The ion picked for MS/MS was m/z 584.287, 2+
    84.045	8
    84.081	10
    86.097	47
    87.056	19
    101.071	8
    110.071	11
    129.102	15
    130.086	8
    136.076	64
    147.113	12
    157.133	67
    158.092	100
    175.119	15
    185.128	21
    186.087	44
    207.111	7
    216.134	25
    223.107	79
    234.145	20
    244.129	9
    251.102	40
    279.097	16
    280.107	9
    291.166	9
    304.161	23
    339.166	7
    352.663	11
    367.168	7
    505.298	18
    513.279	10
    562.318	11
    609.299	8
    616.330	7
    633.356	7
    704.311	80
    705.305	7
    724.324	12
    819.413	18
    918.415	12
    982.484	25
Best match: (cam)-GAYDAQGTLSK, 65%
Observed mass: 1166.559 Da
Fragment assignments:
a2	158.092
imm Y	136.076
imm L/I	86.097
b2	186.087
int. YD-CO	251.102
y2-H2O	216.134
y9	982.484
y2	234.145
a1	87.056
y8	819.413
y5	505.298
int. YD	279.097
y1-H2O	129.102
y1	147.113
imm K-NH3	84.081
imm Q	101.071
imm Q-NH3	84.045
y1-NH3	130.086
y6	633.356
y6-NH3	616.330

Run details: The sample was sourced from Mus musculus. The sample was digested using trypsin. Data were collected with HCD fragmentation on Q Exactive Plus.